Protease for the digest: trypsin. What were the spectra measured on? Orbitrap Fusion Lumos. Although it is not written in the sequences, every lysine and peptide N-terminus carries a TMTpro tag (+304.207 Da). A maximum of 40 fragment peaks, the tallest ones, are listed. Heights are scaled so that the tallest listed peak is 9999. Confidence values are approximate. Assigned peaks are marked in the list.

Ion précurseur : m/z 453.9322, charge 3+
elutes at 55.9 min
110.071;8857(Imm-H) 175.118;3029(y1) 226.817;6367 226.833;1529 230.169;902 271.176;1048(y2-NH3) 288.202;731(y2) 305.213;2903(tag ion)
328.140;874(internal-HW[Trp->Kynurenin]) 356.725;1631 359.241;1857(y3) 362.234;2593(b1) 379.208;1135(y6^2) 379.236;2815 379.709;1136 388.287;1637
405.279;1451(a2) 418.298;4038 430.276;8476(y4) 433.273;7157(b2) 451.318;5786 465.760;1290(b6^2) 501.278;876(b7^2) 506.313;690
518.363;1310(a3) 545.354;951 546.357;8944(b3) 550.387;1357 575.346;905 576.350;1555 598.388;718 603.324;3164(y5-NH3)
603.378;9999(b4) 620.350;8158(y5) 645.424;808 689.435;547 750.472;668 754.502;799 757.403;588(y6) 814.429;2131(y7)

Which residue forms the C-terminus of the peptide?
Arginine (R)

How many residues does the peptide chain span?
Number of residues: 10.

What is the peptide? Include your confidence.
GALGHW[Trp->Kynurenin]AAIR
Posterior probability: 0.90